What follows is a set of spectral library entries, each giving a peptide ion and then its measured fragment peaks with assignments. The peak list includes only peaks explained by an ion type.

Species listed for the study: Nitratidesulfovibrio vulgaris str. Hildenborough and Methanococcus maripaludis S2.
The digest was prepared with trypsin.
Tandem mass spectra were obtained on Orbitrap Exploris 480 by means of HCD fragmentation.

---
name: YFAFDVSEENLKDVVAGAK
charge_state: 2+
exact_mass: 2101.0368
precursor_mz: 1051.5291
peak_list:
  120.0810: 19  # imm(F)
  129.1025: 24  # y1-H2O
  136.0760: 26  # imm(Y)
  147.1131: 17  # y1
  275.1716: 38  # y3
  283.1449: 71  # a2
  311.1396: 88  # b2
  334.1406: 26  # int AFD
  346.2090: 53  # y4
  382.1770: 83  # b3
  445.2767: 28  # y5
  481.2071: 17  # int FAFD
  544.3459: 19  # y6
  644.2739: 38  # b5
  659.3741: 33  # y7
  729.8968: 20  # y14++
  860.9447: 40  # y16++
  896.4648: 50  # y17++
  900.5551: 17  # y9
  1014.5947: 29  # y10
  1143.6375: 32  # y11
  1272.6819: 30  # y12
  1359.7170: 100  # y13
  1458.7823: 28  # y14
  1573.8081: 32  # y15
Confidence: 0.99